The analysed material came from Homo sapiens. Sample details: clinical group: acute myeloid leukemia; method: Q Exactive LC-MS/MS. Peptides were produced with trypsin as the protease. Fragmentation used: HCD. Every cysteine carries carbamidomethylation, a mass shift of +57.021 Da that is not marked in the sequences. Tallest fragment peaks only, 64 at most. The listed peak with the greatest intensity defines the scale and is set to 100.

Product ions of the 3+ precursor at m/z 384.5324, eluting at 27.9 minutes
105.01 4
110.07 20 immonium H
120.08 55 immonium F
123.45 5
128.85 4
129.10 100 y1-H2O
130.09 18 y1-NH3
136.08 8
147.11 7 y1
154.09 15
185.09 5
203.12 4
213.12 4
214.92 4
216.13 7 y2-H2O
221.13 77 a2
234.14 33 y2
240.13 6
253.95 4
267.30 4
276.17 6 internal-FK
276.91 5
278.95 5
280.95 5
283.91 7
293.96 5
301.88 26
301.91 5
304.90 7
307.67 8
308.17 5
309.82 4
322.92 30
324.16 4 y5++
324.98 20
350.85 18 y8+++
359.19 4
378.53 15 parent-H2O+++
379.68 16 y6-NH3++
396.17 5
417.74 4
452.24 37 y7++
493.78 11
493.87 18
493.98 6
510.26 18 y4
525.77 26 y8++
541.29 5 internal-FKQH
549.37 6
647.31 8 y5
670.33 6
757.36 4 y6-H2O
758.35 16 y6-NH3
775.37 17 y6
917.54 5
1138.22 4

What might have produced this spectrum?
* TFKQHFESK (prob. 99%)